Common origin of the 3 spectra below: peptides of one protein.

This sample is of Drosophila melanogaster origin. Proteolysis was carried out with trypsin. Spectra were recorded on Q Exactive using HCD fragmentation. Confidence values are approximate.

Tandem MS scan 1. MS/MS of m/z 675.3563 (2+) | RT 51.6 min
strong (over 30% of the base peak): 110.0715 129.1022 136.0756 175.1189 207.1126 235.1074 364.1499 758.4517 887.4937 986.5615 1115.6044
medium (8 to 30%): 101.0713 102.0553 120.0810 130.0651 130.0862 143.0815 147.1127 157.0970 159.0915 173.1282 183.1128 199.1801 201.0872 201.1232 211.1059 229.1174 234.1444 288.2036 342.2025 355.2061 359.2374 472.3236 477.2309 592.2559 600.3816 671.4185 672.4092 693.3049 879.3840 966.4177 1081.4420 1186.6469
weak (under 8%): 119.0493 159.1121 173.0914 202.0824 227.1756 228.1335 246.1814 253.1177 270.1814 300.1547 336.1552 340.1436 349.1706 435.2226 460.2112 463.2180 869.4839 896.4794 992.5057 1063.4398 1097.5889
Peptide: YAEVESAQLAIR [secure, 99%]
What each peak is: immonium Y (136.0756), y8 (887.4937), b2 (235.1074), a2 (207.1126), y7 (758.4517), b3 (364.1499), y9 (986.5615), y1 (175.1189), y10 (1115.6044), internal EV-CO (201.1232), internal AE (201.0872), y6 (671.4185), immonium E (102.0553), internal EV (229.1174), y5 (600.3816), b5 (592.2559), y3 (359.2374), y11 (1186.6469), y4 (472.3236), internal EV-H2O (211.1059), y2 (288.2036), immonium Q (101.0713), y8-H2O (869.4839), a4 (435.2226), internal AEV (300.1547), y10-H2O (1097.5889), a3 (336.1552), b4 (463.2180), internal AE-CO (173.0914)

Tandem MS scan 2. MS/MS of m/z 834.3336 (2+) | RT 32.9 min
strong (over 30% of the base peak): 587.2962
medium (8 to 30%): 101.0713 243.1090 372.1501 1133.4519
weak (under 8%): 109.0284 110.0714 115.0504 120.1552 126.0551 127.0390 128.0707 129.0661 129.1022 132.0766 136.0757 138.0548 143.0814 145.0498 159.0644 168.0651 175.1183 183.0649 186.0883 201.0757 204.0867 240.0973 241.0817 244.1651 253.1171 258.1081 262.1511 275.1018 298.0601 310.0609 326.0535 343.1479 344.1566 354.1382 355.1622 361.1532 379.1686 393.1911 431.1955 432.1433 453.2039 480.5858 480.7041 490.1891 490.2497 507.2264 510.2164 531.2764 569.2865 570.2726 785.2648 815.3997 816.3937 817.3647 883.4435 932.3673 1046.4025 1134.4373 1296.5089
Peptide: GGQEYSNDDDPPMSR [secure, 99%]
What each peak is: y5 (587.2962), immonium Q (101.0713), b3 (243.1090), y10 (1133.4519), b4 (372.1501), immonium Y (136.0757), y1 (175.1183), y4 (490.2497), y11 (1296.5089), y2 (262.1511), y5-NH3 (570.2726), b2 (115.0504), internal QE (258.1081), y9 (1046.4025), y5-H2O (569.2865), y3 (393.1911), y8 (932.3673), internal QE-H2O (240.0973), internal GQ (186.0883), b4-H2O (354.1382), a4 (344.1566)

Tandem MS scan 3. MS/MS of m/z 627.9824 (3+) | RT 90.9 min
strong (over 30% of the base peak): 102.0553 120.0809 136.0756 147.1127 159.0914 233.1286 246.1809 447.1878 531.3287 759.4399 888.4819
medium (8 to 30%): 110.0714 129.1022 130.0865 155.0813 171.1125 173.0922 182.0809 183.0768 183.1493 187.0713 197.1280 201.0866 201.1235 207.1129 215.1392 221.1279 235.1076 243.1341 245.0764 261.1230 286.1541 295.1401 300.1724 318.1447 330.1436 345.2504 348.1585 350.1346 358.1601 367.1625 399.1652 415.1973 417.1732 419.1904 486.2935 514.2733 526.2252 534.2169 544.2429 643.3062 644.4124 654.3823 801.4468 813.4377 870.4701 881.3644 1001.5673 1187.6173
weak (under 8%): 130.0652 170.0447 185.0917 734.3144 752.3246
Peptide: EAFSPYGEIEDIWVVK [secure, 99%]
What each peak is: immonium F (120.0809), immonium Y (136.0756), y7 (888.4819), immonium W (159.0914), a1 (102.0553), y1 (147.1127), y6 (759.4399), y4 (531.3287), y2 (246.1809), internal PYGE (447.1878), internal PY-CO (233.1286), y3 (345.2504), y5 (644.4124), internal PY (261.1230), internal DIW (415.1973), internal IED (358.1601), y1-NH3 (130.0865), y1-H2O (129.1022), internal EDIW (544.2429), internal FS-CO (207.1129), y8 (1001.5673), internal PYG (318.1447), internal GE (187.0713), b4-H2O (417.1732), a2 (173.0922), internal EI-CO (215.1392), b8 (881.3644), b3-H2O (330.1436), internal IW (300.1724), internal WV (286.1541), b2 (201.0866), internal FS (235.1076), internal EI (243.1341), internal ED (245.0764), b2-H2O (183.0768), y7-H2O (870.4701), internal YGE (350.1346), b3 (348.1585), internal SP (185.0917), b7 (752.3246), b7-H2O (734.3144)

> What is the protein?
RE70333p (cg1316, Q9VZE4).

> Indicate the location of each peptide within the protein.
GGQEYSNDDDPPMSR (15-29), EAFSPYGEIEDIWVVK (45-60), YAEVESAQLAIR (423-434).

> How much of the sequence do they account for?
In residues: 43 of 470, or 9%.